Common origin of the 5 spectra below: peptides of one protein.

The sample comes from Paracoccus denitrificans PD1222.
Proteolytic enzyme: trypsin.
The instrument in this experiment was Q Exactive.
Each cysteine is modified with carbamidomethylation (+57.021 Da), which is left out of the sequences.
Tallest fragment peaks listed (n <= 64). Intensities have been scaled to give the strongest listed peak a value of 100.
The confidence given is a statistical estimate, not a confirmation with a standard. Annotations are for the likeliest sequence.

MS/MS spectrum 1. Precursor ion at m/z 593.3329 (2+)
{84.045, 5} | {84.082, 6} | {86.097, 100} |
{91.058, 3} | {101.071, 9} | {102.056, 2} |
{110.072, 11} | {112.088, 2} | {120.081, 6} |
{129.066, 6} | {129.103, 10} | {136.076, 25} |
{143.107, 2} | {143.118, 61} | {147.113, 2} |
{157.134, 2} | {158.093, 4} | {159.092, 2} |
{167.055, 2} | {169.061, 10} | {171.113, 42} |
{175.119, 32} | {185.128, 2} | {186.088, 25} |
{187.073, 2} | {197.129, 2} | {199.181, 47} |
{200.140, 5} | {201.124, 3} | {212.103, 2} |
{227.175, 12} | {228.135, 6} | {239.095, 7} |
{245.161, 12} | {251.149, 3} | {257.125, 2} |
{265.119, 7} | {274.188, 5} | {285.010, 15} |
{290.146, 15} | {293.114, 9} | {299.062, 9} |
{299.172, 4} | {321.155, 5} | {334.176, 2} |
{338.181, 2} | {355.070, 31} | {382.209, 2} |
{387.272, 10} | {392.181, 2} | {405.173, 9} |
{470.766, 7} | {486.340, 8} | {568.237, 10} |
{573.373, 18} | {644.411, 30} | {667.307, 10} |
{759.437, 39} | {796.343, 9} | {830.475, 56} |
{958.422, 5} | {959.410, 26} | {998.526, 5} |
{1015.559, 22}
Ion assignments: 175.119 is y1 +R, 274.188 is y2 +V, 387.272 is y3 +L, 486.340 is y4 +V, 573.373 is y5 +S, 644.411 is y6 +A, 759.437 is y7 +D, 830.475 is y8 +A, 1015.559 is y10 +GQ, 171.113 is b2 +GL, 228.135 is b3 +G, 158.093 is y1-NH3, 470.766 is y9-H2O^2+, 998.526 is y10-NH3, 338.181 is b4-H2O, 143.118 is a2, 200.140 is a3, 186.088 is internal-GQ, 187.073 is internal-AD, 257.125 is internal-GQA, 299.172 is internal-LGQ, 84.045 is imm Q-NH3, 86.097 is imm L/I, 101.071 is imm Q, 112.088 is imm R-NH3
Putative peptide: GLGQADASVLVR (99%)

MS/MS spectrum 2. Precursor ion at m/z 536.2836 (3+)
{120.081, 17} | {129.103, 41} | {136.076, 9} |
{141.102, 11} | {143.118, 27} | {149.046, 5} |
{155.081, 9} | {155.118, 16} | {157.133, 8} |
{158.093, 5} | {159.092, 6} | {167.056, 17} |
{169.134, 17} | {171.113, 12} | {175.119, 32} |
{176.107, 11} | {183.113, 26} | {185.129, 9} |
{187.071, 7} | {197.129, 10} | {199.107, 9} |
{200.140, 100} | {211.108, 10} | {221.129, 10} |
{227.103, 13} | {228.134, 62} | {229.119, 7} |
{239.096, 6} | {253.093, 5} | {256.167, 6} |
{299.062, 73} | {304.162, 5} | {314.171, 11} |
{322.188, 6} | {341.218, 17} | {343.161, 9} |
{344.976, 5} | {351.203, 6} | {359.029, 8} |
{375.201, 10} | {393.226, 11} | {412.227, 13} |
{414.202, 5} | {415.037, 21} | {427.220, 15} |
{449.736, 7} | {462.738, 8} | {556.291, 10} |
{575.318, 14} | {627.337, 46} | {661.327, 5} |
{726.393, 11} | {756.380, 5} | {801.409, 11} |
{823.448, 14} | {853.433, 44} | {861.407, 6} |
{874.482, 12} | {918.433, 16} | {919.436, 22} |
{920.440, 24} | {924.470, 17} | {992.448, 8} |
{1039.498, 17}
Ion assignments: 175.119 is y1 +R, 322.188 is y2 +F, 393.226 is y3 +A, 627.337 is y5 +PH, 314.171 is y5^2+, 756.380 is y6 +E, 853.433 is y7 +P, 427.220 is y7^2+, 924.470 is y8 +A, 462.738 is y8^2+, 1039.498 is y9 +D, 228.134 is b2 +NL, 341.218 is b3 +L, 158.093 is y1-NH3, 211.108 is b2-NH3, 200.140 is a2, 187.071 is internal-DA, 199.107 is internal-PE-CO, 227.103 is internal-PE, 229.119 is internal-LD, 343.161 is internal-NLD, 414.202 is internal-NLDA, 120.081 is imm F
Putative peptide: NLLNLDAPEPHAFR (99%)

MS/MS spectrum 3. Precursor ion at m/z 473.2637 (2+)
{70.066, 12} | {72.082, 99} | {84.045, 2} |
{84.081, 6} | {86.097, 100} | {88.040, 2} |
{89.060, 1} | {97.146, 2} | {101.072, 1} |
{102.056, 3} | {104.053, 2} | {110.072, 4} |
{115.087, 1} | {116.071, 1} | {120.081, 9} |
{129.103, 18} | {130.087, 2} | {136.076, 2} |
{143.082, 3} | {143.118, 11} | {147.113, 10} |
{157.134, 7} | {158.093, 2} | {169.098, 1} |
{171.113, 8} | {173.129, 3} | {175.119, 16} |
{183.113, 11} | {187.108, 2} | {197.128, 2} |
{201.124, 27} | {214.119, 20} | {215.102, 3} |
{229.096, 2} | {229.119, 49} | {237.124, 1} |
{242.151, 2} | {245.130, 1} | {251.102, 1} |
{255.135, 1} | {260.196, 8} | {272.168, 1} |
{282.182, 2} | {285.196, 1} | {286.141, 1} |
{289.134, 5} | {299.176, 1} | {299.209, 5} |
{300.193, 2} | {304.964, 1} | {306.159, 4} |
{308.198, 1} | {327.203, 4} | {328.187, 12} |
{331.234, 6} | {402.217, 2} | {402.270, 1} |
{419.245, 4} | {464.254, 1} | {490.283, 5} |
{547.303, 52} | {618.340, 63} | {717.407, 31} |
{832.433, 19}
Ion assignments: 175.119 is y1 +R, 306.159 is y2 +M, 419.245 is y3 +L, 490.283 is y4 +A, 547.303 is y5 +G, 618.340 is y6 +A, 717.407 is y7 +V, 832.433 is y8 +D, 229.119 is b2 +LD, 328.187 is b3 +V, 158.093 is y1-NH3, 289.134 is y2-NH3, 402.217 is y3-NH3, 201.124 is a2, 300.193 is a3, 464.254 is precursor-H2O^2+, 143.118 is internal-VA-CO, 171.113 is internal-VA, 187.108 is internal-DV-CO, 215.102 is internal-DV, 242.151 is internal-GAL, 245.130 is internal-LM, 286.141 is internal-DVA, 72.082 is imm V, 86.097 is imm L/I, 88.040 is imm D, 104.053 is imm M
Putative peptide: LDVAGALMR (99%)

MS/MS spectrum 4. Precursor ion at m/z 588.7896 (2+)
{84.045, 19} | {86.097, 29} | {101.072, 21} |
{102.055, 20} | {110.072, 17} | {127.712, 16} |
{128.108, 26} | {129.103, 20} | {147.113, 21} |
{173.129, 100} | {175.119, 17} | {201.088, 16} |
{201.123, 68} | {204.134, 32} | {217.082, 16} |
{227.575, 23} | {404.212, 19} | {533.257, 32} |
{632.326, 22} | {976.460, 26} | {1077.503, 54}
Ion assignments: 147.113 is y1 +K, 204.134 is y2 +G, 404.212 is y4 +AE, 533.257 is y5 +E, 632.326 is y6 +V, 976.460 is y9 +DTQ, 1077.503 is y10 +T, 201.123 is b2 +VT, 129.103 is y1-H2O, 173.129 is a2, 201.088 is internal-EA, 217.082 is internal-TD, 84.045 is imm E-H2O, 101.072 is imm Q, 102.055 is imm E
Putative peptide: VTDTQVEAEGK (99%)

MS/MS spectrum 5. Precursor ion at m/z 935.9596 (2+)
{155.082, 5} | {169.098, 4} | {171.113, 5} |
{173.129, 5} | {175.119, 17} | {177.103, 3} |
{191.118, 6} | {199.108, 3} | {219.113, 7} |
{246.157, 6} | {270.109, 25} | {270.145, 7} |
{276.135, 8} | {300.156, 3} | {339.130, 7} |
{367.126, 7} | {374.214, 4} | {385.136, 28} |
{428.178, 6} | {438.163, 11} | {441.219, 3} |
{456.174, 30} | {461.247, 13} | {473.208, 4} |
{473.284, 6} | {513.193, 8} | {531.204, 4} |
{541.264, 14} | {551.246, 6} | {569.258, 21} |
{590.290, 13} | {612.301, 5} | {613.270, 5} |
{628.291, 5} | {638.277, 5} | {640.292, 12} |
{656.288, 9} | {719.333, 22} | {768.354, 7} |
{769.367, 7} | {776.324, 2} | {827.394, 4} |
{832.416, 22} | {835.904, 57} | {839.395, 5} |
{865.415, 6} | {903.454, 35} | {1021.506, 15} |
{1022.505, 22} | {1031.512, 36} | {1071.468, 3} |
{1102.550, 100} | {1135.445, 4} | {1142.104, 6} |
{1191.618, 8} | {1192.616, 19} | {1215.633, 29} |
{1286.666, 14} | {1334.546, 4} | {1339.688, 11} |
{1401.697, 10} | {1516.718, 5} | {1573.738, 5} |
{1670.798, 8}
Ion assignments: 175.119 is y1 +R, 246.157 is y2 +A, 374.214 is y3 +Q, 461.247 is y4 +S, 590.290 is y5 +E, 719.333 is y6 +E, 832.416 is y7 +L, 903.454 is y8 +A, 1031.512 is y9 +Q, 1102.550 is y10 +A, 1215.633 is y11 +I, 1286.666 is y12 +A, 1401.697 is y13 +D, 1516.718 is y14 +D, 1573.738 is y15 +G, 1670.798 is y16 +P, 835.904 is y16^2+, 656.288 is b7, 769.367 is b8 +I, 827.394 is y16-NH3^2+, 638.277 is b7-H2O, 173.129 is a2, 628.291 is a7, 155.082 is internal-PG, 270.109 is internal-PGD, 300.156 is internal-DAI, 385.136 is internal-PGDD, 456.174 is internal-PGDDA, 569.258 is internal-PGDDAI
Putative peptide: LSPGDDAIAQALEESQAR (99%)

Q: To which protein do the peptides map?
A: Alpha-2-macroglobulin domain protein (Pden_2364, A1B4L0).